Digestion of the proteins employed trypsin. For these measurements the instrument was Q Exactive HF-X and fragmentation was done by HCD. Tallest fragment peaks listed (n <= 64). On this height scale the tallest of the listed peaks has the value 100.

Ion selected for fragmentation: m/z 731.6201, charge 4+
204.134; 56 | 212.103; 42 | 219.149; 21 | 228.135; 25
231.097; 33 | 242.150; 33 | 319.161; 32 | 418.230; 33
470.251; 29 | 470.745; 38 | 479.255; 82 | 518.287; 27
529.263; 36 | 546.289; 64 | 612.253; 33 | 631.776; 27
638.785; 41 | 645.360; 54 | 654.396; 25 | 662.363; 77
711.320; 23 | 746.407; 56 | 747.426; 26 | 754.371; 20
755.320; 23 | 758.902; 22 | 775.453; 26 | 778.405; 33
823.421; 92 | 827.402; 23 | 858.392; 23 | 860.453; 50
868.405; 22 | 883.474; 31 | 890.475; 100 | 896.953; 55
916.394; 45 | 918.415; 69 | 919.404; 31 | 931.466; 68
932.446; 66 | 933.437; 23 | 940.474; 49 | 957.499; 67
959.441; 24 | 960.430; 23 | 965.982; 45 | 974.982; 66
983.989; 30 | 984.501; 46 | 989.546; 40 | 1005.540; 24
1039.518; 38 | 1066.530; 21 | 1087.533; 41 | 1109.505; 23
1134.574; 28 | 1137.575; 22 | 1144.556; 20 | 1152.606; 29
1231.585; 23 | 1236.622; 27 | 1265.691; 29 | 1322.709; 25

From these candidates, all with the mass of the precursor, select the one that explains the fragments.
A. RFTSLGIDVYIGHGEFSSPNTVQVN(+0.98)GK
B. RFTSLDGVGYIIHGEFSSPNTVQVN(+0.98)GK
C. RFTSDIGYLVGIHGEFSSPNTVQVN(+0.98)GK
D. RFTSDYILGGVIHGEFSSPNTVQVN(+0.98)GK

Answer: A
b and y ion matches: 21 for A, 15 for B, 16 for C and 15 for D.

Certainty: near certain, 98%
Matched peaks: {"204.134": "y2", "212.103": "internal PN", "228.135": "internal VQ", "319.161": "y3", "418.230": "y4", "470.251": "y9-H2O²⁺", "470.745": "y9-NH3²⁺", "479.255": "y9²⁺", "529.263": "y5-NH3", "546.289": "y5", "645.360": "y6", "662.363": "b6", "746.407": "y7", "758.902": "b14²⁺", "775.453": "b7", "823.421": "b15²⁺", "860.453": "y8", "890.475": "b8", "896.953": "b16²⁺", "931.466": "b17-H2O²⁺", "940.474": "b17²⁺", "957.499": "y9", "974.982": "b18-H2O²⁺", "983.989": "b18²⁺", "989.546": "b9", "1152.606": "b10", "1265.691": "b11", "1322.709": "b12"}